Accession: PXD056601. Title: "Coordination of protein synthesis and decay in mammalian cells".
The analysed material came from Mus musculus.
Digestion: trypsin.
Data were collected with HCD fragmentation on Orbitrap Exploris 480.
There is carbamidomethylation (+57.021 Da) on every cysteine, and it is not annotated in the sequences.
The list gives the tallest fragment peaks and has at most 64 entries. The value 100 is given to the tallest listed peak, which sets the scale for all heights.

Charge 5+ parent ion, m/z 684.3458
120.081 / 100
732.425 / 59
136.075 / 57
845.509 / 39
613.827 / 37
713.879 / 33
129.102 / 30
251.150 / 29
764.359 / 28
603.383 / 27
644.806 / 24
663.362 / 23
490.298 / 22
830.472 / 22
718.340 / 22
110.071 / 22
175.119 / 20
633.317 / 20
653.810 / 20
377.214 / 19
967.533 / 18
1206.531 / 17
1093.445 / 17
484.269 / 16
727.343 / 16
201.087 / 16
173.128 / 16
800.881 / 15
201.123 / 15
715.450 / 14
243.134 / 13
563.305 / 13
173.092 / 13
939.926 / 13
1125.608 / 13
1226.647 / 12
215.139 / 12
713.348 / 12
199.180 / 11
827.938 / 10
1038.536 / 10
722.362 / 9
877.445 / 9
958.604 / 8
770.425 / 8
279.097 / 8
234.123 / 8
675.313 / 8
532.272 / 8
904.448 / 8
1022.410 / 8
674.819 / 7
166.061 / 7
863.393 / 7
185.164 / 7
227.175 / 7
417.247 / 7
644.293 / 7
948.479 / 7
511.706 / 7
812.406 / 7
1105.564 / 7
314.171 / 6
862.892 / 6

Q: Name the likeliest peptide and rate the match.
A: LHWERPEPSSSFFYDLTVTSAHDQSLVLR (confidence 99%)

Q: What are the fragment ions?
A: 110.071 Imm-H, 120.081 Imm-F, 136.075 Imm-Y, 173.128 int TV-CO, 175.119 y1, 201.123 int TV, 215.139 int LT, 251.150 b2, 279.097 int YD, 484.269 y8++, 563.305 y10++, 613.827 y11++, 644.806 b11-H2O++, 653.810 b11++, 663.362 y12++, 713.879 y13++, 715.450 y6, 718.340 b12-H2O++, 727.343 b12++, 770.425 y14++, 800.881 b13++, 827.938 y15++, 830.472 y7, 939.926 b15++, 948.479 b7, 967.533 y8, 1125.608 y10, 1226.647 y11

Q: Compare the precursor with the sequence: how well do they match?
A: The calculated m/z equals 684.3431; accordingly, the error equals +4.0 ppm.

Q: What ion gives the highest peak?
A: The ion Imm-F accounts for m/z 120.081: the immonium ion of phenylalanine.

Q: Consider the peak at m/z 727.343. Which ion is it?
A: m/z 727.343 is due to b12++, that is, the first 12 residues (LHWERPEPSSSF), charge 2+.

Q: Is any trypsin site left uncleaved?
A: No missed sites.